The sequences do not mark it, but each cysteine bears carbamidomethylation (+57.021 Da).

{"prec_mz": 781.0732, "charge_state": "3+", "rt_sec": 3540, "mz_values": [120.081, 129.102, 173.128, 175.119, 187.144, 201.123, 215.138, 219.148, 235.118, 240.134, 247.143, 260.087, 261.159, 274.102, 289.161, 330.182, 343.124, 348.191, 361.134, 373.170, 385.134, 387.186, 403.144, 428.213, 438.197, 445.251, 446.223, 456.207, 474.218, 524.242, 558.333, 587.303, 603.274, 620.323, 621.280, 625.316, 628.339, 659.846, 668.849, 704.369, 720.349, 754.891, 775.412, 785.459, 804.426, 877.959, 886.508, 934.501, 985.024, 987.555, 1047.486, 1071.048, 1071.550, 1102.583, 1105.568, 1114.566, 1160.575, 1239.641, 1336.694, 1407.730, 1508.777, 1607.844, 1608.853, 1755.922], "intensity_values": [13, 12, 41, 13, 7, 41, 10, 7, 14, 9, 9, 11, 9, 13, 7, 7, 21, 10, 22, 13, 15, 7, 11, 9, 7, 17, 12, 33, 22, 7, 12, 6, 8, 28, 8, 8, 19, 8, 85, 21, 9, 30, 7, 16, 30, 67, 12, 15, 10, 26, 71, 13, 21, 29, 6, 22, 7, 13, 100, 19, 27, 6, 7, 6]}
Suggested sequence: ISGDTIFVTAPHDTTGGIIGVNR 99%
Precursor error: -4.1 ppm; Bonds covered: 18 of 22; Residues the ladder does not order: G3-D4, G16-I18, G20-V21
Peak labels: 120.081 F immonium, 173.128 a2, 175.119 y1, 187.144 int TI-CO, 201.123 b2, 215.138 int TI, 219.148 int FV-CO, 235.118 int PH, 240.134 b3-H2O, 247.143 int FV, 260.087 int SGD, 261.159 int IF, 274.102 int GDT, 289.161 y2, 330.182 int FVT-H2O, 348.191 int FVT, 361.134 int SGDT, 373.170 b4, 387.186 int GDTI, 445.251 y4, 446.223 a5, 456.207 b5-H2O, 474.218 b5, 558.333 y5, 587.303 b6, 620.323 b12^2, 659.846 y13-H2O^2, 668.849 y13^2, 704.369 y14^2, 754.891 y15^2, 785.459 y8, 804.426 y16^2, 877.959 y17^2, 886.508 y9, 985.024 y19^2, 987.555 y10, 1071.048 y21^2, 1071.550 y21^2 13C, 1102.583 b11, 1105.568 y22-H2O^2, 1114.566 y22^2, 1239.641 b12, 1336.694 y13, 1407.730 y14, 1508.777 y15, 1607.844 y16, 1608.853 y16 13C

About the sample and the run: The sample material stems from Actinia fragacea. Recorded for this sample: material: nematocysts; extract: SDT buffer protein extract, trypsin digest. Peptides were produced with trypsin as the protease. Run on Q Exactive HF.